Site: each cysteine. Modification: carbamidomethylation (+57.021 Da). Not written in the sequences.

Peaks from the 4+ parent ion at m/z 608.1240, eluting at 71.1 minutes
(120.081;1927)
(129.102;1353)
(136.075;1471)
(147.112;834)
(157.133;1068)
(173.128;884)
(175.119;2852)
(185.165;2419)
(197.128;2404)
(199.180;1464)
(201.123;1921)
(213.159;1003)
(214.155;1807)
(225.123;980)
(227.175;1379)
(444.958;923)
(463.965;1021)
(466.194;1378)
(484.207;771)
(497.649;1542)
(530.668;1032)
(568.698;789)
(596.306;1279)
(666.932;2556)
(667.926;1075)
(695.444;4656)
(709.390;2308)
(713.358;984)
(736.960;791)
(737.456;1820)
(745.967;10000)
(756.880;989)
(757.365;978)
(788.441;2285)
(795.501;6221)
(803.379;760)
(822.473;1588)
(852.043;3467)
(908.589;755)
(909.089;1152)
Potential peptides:
1. QLDSGLLLVTGPLVINRVPLRR | 0.90
Share of listed intensity explained: 79% | Bonds covered: 7 of 21 | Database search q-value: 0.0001 | From protein: Large ribosomal subunit protein eL6 (Rpl6, P47911) | Order not shown by the fragments: Q1-L6, P12-R21
Peak annotations: 173.128 = internal VT-CO; 175.119 = y1; 185.165 = internal LV-CO; 197.128 = internal VP; 199.180 = internal LL-CO; 201.123 = internal VT; 213.159 = internal LV; 214.155 = a2; 225.123 = b2-NH3; 227.175 = internal LL; 444.958 = y11³⁺; 463.965 = y12³⁺; 484.207 = b5-NH3; 497.649 = y13³⁺; 530.668 = y14³⁺; 596.306 = b6-H2O; 666.932 = y11²⁺; 695.444 = y12²⁺; 709.390 = b7-H2O; 736.960 = y13-H2O²⁺; 737.456 = y13-NH3²⁺; 745.967 = y13²⁺; 795.501 = y14²⁺; 822.473 = b8-H2O; 852.043 = y15²⁺; 908.589 = y16²⁺; 909.089 = y16²⁺ 13C

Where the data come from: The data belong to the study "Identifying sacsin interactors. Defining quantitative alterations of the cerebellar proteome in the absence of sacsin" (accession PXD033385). The study's record names Homo sapiens and Mus musculus. Sample conditions: strain: C57BL/6; material: cerebellum; genotype: Sacs knockout; extract: whole tissue lysate (8 M urea); method: Orbitrap Exploris 480. Protein digestion was performed with trypsin. The fragmentation method was HCD.